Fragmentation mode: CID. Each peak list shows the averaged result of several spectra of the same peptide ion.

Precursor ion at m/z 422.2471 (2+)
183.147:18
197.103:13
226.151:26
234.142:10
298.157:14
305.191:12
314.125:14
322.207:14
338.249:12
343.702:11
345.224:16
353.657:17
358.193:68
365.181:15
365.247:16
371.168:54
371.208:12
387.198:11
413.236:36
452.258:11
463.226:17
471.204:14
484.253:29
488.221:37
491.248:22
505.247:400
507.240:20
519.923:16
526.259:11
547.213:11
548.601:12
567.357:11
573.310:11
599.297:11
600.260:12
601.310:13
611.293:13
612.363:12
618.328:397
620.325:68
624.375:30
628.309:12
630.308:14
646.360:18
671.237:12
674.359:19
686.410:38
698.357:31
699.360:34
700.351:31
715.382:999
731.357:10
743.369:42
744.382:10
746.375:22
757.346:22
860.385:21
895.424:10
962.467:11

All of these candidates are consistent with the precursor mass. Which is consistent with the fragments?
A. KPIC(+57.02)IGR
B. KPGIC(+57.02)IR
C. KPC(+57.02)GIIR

Answer: A
The number of matched b and y ions is 6 for A, 4 for B and 4 for C.

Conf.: secure
Ions assigned: b2 = 226.151, b3-NH3 = 322.207, y3 = 345.224, y6^2 = 358.193, internal PIC(+57.02) = 371.168, internal IC(+57.02)I = 387.198, precursor-H2O^2 = 413.236, internal PIC(+57.02)I = 484.253, y4-NH3 = 488.221, y4 = 505.247, y5-NH3 = 601.310, y5 = 618.328, y6-NH3 = 698.357, y6 = 715.382